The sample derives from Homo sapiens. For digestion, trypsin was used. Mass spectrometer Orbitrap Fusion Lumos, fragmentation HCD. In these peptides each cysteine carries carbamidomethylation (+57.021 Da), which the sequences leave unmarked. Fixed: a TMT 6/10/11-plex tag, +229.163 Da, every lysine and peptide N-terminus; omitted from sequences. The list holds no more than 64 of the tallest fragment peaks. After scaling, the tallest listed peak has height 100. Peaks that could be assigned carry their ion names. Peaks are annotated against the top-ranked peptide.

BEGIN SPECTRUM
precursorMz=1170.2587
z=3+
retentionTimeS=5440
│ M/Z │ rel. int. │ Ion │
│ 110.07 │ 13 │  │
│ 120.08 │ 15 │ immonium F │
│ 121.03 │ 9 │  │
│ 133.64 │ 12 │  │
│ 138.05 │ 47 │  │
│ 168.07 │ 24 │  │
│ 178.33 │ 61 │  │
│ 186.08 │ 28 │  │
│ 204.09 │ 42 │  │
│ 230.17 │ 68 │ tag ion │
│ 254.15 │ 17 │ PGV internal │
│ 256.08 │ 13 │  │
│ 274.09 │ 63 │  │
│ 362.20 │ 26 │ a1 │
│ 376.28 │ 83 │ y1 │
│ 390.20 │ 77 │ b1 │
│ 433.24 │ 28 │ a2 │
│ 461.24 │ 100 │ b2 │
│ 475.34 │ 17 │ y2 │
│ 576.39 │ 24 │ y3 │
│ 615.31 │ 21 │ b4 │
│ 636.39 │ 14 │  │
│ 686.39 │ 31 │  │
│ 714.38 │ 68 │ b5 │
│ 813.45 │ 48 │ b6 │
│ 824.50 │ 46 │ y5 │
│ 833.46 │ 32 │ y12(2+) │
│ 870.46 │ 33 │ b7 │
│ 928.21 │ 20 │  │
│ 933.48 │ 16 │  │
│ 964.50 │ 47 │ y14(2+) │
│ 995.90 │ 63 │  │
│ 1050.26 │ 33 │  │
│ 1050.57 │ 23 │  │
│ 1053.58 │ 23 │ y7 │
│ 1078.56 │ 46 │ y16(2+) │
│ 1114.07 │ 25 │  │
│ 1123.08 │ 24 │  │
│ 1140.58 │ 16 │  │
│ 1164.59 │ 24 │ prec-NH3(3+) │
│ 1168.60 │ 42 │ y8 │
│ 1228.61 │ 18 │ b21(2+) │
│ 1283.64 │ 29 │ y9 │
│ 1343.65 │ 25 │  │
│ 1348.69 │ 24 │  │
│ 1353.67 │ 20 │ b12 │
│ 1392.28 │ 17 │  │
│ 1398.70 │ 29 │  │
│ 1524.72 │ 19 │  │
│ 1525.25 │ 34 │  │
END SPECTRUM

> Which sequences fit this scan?
CAPGVVGPAEADIDFDIIRN(+0.98)DNDTFTVK (prob. 95%)